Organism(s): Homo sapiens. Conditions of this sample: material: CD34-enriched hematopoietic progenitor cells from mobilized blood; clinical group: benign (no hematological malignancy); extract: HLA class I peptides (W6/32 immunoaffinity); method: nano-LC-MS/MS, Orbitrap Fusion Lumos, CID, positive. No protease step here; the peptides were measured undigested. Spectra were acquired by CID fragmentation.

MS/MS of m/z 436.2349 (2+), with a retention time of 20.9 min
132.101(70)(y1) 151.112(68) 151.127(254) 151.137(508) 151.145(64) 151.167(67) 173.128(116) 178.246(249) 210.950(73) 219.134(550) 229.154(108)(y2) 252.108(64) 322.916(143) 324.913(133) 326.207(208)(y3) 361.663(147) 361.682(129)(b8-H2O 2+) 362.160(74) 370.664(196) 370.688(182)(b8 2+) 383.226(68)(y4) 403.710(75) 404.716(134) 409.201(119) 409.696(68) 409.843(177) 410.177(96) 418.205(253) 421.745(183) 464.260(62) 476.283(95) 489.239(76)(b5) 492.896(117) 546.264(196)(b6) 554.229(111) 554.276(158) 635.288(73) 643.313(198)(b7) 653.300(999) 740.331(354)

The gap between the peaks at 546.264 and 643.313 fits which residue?
Gap of 97.049 observed, consistent with residue mass 97.053 for proline (P).

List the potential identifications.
{"SRGTSGPPL": 0.98}

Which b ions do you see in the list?
b5, b6, b7 and b8.

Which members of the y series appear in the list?
y1, y2, y3 and y4.